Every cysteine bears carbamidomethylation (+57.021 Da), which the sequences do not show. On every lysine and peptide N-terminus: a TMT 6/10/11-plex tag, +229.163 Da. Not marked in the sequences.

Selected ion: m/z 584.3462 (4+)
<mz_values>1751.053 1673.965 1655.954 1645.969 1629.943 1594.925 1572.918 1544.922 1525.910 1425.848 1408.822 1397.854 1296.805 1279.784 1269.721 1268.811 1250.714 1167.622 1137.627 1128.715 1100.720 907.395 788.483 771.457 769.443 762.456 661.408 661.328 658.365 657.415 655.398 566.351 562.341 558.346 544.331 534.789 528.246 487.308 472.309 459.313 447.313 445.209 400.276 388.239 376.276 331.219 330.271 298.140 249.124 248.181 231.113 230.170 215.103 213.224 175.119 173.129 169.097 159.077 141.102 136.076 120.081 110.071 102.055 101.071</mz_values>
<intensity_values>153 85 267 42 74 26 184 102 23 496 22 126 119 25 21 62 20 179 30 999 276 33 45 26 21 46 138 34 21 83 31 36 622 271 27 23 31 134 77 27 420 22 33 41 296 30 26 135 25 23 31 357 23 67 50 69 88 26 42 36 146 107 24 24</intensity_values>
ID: TGVAVNKPAEFTVDAK (prob. 99%)
PTMs: only the fixed ones; Molecular formula: C97[13C]12H179N22[15N]3O30; Monoisotopic mass: 2333.3563 Da; Explained intensity: 83%; Bond coverage: 14 of 15; Species: Homo sapiens
Peak labels: 376.276 y1 | 447.313 y2 | 562.341 y3 | 661.408 y4 | 762.456 y5 | 331.219 b1 | 388.239 b2 | 487.308 b3 | 558.346 b4 | 657.415 b5 | 771.457 b6 | 1128.715 b7 | 1296.805 b9 | 1425.848 b10 | 1572.918 b11 | 1673.965 b12 | 544.331 y3-H2O | 1279.784 b9-NH3 | 1408.822 b10-NH3 | 1655.954 b12-H2O | 459.313 a3 | 1100.720 a7 | 1268.811 a9 | 1397.854 a10 | 1544.922 a11 | 1645.969 a12 | 141.102 internal PA-CO | 169.097 internal PA | 215.103 internal VD | 231.113 internal FT-H2O | 249.124 internal FT | 298.140 internal PAE | 445.209 internal PAEF | 472.309 internal NK | 655.398 internal KPAE | 102.055 immonium E | 120.081 immonium F | 230.170 cleaved tag

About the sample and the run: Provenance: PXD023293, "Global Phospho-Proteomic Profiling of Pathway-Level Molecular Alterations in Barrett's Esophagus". Organism of origin: Homo sapiens. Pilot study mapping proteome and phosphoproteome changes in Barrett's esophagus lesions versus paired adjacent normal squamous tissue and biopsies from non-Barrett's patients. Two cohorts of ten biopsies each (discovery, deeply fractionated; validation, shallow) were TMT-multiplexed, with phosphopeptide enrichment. Sample conditions: material: esophageal biopsy; multiplexed: Barrett's esophagus, paired adjacent normal and non-Barrett's control biopsies. The digest was prepared with trypsin. The mass spectrometer was Q Exactive HF-X. Multiply charged fragments may be listed at their singly charged m/z, since the data were charge-deconvoluted.